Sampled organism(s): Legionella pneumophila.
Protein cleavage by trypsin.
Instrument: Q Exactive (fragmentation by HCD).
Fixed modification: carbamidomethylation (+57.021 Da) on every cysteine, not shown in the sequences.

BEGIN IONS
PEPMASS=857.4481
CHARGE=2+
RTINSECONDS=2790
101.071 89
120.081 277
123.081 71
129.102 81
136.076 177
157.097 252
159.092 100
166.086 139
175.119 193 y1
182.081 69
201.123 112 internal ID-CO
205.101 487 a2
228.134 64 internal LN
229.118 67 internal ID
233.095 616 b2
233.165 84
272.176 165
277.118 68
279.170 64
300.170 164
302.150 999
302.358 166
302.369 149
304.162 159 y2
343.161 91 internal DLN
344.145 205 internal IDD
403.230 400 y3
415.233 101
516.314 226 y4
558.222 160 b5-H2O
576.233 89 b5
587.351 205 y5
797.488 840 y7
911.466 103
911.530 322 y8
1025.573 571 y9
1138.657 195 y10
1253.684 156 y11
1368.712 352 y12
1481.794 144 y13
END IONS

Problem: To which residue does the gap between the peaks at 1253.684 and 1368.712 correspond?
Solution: Between the peaks lies a gap of 115.028, matching aspartate (D), for which the residue mass is 115.027.

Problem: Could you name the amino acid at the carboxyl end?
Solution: Arginine, i.e. R.

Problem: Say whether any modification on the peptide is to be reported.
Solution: No, nothing to report.

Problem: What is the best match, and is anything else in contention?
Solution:
  TMIDDLNNPLAIVER, 99%

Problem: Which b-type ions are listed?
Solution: b2 and b5.

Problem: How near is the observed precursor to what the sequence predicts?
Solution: With a calculated m/z of 857.4456, the error comes to +2.9 ppm.